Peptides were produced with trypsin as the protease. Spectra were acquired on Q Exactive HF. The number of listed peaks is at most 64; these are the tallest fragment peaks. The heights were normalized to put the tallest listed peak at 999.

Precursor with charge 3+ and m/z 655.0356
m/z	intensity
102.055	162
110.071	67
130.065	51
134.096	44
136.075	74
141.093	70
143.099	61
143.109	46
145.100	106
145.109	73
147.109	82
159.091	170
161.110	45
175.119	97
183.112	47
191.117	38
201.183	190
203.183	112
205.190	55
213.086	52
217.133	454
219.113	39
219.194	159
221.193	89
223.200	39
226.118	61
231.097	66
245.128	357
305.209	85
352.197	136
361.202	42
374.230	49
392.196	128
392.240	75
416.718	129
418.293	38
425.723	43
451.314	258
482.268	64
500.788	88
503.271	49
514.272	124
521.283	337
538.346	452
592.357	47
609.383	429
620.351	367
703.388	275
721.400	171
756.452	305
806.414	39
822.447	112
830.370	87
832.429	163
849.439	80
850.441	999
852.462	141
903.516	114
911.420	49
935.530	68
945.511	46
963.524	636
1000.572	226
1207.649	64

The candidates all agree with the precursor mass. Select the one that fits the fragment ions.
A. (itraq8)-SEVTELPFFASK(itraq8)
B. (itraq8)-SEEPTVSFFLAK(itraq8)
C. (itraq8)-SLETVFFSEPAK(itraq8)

A fits best. Matches among the b and y ions: 14 for A, 3 for B and 2 for C.

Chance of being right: 0.99
Peak assignments: 451.314 is y1 +K(itraq8), 538.346 is y2 +S, 609.383 is y3 +A, 756.452 is y4 +F, 903.516 is y5 +F, 1000.572 is y6 +P, 500.788 is y6²⁺, 392.240 is b1 +(itraq8)-S, 521.283 is b2 +E, 620.351 is b3 +V, 721.400 is b4 +T, 850.441 is b5 +E, 963.524 is b6 +L, 1207.649 is b8 +PF, 503.271 is b2-H2O, 703.388 is b4-H2O, 832.429 is b5-H2O, 945.511 is b6-H2O, 592.357 is a3, 822.447 is a5, 935.530 is a6, 191.117 is FA-CO internal, 213.086 is TE-H2O internal, 217.133 is PF-CO internal, 219.113 is FA internal, 231.097 is TE internal, 245.128 is PF internal, 392.196 is PFF internal, 102.055 is imm E, 305.209 is cleaved tag